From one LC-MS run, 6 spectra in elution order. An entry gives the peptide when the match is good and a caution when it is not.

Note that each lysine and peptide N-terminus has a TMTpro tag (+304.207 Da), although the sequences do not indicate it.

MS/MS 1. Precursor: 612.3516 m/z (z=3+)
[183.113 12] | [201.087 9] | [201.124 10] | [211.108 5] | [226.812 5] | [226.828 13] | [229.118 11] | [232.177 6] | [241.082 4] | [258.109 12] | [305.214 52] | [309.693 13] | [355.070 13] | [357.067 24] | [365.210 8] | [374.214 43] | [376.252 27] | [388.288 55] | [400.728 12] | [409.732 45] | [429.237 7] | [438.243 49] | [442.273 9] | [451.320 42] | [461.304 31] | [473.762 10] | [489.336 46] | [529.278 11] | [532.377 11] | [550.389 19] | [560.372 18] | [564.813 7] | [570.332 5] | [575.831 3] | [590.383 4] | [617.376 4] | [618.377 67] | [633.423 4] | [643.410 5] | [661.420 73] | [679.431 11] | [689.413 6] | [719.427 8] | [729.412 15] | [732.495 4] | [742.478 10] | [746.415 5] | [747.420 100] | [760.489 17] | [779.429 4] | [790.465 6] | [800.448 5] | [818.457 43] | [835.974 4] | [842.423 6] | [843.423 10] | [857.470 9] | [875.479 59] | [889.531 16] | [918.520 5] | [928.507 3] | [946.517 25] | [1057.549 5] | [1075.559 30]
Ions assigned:
  451.320 y1
  550.389 y2
  661.420 y3
  760.489 y4
  889.531 y5
  376.252 b1
  489.336 b2
  618.377 b3
  747.420 b4
  818.457 b5
  875.479 b6
  946.517 b7
  1075.559 b8
  532.377 y2-18
  643.410 y3-18
  742.478 y4-18
  729.412 b4-18
  800.448 b5-18
  857.470 b6-18
  928.507 b7-18
  1057.549 b8-18
  590.383 a3
  719.427 a4
  790.465 a5
  918.520 a7
  183.113 VE[Dehydrated]-28 internal
  201.087 EA internal
  201.124 EV-28 internal
  211.108 VE[Dehydrated] internal
  229.118 EV internal
  258.109 EAG internal
  305.214 cleaved tag
Match: ALEEAGAEVE[Dehydrated]VK
Estimated probability: 0.90
Lower-ranked matches: none

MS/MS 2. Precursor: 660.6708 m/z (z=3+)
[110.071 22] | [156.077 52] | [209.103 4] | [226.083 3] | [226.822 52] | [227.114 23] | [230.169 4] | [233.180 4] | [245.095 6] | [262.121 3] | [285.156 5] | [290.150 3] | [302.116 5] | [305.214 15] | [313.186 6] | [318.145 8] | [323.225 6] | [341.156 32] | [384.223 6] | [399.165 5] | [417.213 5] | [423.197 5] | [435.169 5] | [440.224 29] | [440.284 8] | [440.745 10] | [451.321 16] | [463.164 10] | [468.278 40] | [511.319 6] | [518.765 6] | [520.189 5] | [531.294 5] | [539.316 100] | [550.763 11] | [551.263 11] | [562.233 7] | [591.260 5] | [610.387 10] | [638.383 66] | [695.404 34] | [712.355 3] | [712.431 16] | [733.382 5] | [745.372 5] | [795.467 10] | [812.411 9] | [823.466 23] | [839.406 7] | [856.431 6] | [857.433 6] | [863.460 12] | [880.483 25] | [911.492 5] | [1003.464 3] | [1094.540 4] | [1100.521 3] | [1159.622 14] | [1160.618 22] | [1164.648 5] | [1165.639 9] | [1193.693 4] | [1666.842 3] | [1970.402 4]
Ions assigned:
  156.077 y1
  227.114 y2
  341.156 y3
  440.224 y4
  856.431 y7
  1003.464 y8
  1100.521 y9
  550.763 y9^2
  468.278 b1
  539.316 b2
  638.383 b3
  695.404 b4
  823.466 b5
  880.483 b6
  209.103 y2-18
  423.197 y4-17
  839.406 y7-17
  518.765 y9-64^2
  863.460 b6-17
  440.284 a1
  511.319 a2
  610.387 a3
  795.467 a5
  245.095 PM[Oxidation] internal
  285.156 VGQ internal
  290.150 W[Dioxidation]V-28 internal
  302.116 GPM[Oxidation] internal
  313.186 VVN internal
  318.145 W[Dioxidation]V internal
  384.223 VVNA internal
  417.213 W[Dioxidation]VV internal
  463.164 PM[Oxidation]W[Dioxidation] internal
  520.189 GPM[Oxidation]W[Dioxidation] internal
  562.233 PM[Oxidation]W[Dioxidation]V internal
  110.071 H immonium
  305.214 cleaved tag
  551.263 y9^2+i
  857.433 y7+i
Match: YAVGQGPM[Oxidation]W[Dioxidation]VVVNAH
Estimated probability: 0.85
Lower-ranked matches: none

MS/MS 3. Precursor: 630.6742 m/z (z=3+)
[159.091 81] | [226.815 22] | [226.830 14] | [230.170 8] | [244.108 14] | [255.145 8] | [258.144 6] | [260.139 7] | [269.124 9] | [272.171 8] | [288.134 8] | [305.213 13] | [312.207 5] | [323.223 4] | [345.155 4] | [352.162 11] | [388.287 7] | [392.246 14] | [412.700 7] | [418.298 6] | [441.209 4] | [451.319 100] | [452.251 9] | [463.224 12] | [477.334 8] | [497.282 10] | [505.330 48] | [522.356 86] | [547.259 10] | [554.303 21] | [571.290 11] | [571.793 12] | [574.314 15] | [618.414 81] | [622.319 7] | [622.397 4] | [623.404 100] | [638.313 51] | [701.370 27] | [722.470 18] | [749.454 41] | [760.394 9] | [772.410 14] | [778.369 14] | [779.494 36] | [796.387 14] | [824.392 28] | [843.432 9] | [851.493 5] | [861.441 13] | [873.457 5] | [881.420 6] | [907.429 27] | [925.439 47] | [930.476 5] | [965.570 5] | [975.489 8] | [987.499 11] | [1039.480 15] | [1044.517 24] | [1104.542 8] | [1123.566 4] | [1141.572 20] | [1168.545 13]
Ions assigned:
  451.319 y1
  522.356 y2
  623.404 y3
  312.207 y3^2
  722.470 y4
  779.494 y5
  965.570 y6
  452.251 b1
  638.313 b3
  824.392 b4
  925.439 b5
  1168.545 b7
  505.330 y2-17
  574.314 b3-64
  760.394 b4-64
  861.441 b5-64
  907.429 b5-18
  1104.542 b7-64
  244.108 WG internal
  258.144 GVT internal
  260.139 WT-28 internal
  288.134 WT internal
  345.155 TWG internal
  159.091 W immonium
  305.213 cleaved tag
Match: M[Oxidation]GEWTWGVTAK
Estimated probability: 0.75
Lower-ranked matches: none

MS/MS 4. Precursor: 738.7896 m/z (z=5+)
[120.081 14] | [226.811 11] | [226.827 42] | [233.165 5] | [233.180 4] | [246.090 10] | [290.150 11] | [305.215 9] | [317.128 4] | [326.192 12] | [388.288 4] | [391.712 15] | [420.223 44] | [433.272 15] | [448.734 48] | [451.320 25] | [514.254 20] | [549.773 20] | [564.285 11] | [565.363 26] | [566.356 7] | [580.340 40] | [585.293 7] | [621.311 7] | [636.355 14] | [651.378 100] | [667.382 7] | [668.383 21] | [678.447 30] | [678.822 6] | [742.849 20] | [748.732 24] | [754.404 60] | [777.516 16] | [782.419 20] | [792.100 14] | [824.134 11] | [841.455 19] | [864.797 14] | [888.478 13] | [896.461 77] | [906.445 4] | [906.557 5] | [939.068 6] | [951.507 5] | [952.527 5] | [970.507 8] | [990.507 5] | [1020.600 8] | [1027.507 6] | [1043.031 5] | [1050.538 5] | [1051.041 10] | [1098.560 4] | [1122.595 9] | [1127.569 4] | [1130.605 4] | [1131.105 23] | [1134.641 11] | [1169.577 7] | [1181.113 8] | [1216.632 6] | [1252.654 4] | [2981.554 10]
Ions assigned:
  451.320 y1
  565.363 y2
  678.447 y3
  777.516 y4
  906.557 y5
  1020.600 y6
  1134.641 y7
  636.355 y8^2
  1131.105 y14^2
  754.404 y14^3
  792.100 y15^3
  864.797 y17^3
  888.478 y18^3
  433.272 b2
  580.340 b3
  651.378 b4
  782.419 b5
  896.461 b7
  1027.507 b8
  1169.577 b10
  1122.595 y14-17^2
  246.090 MGG internal
  290.150 AFA internal
  317.128 AMGG internal
  990.507 PSKDEE internal
  120.081 F immonium
  305.215 cleaved tag
Match: GAFAMGGMAAFIPSKDEEHNNQ[Deamidated]VLNK
Estimated probability: 0.95
Lower-ranked matches: none

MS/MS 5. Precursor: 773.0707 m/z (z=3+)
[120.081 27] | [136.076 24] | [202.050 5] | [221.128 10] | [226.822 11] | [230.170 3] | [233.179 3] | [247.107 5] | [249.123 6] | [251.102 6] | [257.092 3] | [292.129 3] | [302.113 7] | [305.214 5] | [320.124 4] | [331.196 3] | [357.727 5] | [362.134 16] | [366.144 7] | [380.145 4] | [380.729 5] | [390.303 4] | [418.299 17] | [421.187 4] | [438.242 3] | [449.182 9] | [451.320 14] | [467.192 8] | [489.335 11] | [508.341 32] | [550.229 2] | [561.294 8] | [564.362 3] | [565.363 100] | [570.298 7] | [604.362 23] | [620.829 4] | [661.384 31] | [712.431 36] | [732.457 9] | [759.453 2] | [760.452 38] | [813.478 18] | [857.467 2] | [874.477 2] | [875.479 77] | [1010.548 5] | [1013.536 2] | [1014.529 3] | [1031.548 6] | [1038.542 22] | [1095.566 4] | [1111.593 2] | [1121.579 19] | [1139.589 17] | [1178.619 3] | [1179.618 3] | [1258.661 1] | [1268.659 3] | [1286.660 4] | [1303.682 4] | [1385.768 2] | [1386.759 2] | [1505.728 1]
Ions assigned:
  451.320 y1
  508.341 y2
  565.363 y3
  712.431 y4
  813.478 y5
  1031.548 y6
  1178.619 y7
  418.299 b1
  489.335 b2
  604.362 b3
  661.384 b4
  760.452 b5
  875.479 b6
  1038.542 b7
  1139.589 b8
  1286.660 b9
  1013.536 y6-18
  1014.529 y6-17
  857.467 b6-18
  1121.579 b8-18
  390.303 a1
  732.457 a5
  1010.548 a7
  1111.593 a8
  1258.661 a9
  221.128 TF-28 internal
  249.123 TF internal
  292.129 W[Dioxidation]T-28 internal
  302.113 W[Dioxidation]T-18 internal
  320.124 W[Dioxidation]T internal
  362.134 DYT-18 internal
  366.144 FW[Dioxidation] internal
  380.145 DYT internal
  449.182 TFW[Dioxidation]-18 internal
  467.192 TFW[Dioxidation] internal
  120.081 F immonium
  136.076 Y immonium
  305.214 cleaved tag
  1179.618 y7+i
Match: LADGVDYTFW[Dioxidation]TFGGK
Estimated probability: 0.90
Lower-ranked matches: none

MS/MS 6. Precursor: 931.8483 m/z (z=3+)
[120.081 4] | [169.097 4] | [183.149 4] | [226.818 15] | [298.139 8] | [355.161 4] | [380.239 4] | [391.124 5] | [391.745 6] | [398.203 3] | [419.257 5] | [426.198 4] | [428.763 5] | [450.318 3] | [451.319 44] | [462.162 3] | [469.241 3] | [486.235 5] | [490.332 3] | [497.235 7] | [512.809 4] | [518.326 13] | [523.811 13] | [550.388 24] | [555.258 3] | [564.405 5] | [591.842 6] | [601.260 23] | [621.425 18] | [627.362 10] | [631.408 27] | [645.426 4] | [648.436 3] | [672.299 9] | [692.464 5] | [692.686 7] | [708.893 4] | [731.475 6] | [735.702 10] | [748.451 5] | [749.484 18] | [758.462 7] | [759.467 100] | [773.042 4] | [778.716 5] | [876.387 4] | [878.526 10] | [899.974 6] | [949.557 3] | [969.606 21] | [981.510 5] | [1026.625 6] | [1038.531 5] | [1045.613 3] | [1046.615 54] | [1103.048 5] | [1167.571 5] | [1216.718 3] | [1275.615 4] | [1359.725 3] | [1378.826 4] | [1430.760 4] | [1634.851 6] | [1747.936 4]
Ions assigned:
  451.319 y1
  550.388 y2
  621.425 y3
  692.464 y4
  749.484 y5
  878.526 y6
  949.557 y7
  1046.615 y8
  523.811 y8^2
  1216.718 y10
  419.257 b1
  518.326 b2
  631.408 b3
  759.467 b4
  969.606 b6
  1026.625 b7
  1359.725 b9
  1430.760 b10
  1634.851 b12
  1747.936 b13
  490.332 a2
  731.475 a4
  169.097 PA internal
  298.139 PAE internal
  355.161 PAEG internal
  391.124 GW[Dioxidation]D internal
  426.198 PAEGA internal
  462.162 GW[Dioxidation]DA internal
  486.235 PIGW[Dioxidation] internal
  497.235 PAEGAA internal
  601.260 PIGW[Dioxidation]D internal
  672.299 PIGW[Dioxidation]DA internal
  120.081 F immonium
Match: NVLQPIGW[Dioxidation]DAFGLPAEGAAVK
Estimated probability: 0.90
Lower-ranked matches: none

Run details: The peptides come from proteins digested with trypsin. MS/MS acquired on Orbitrap Fusion Lumos.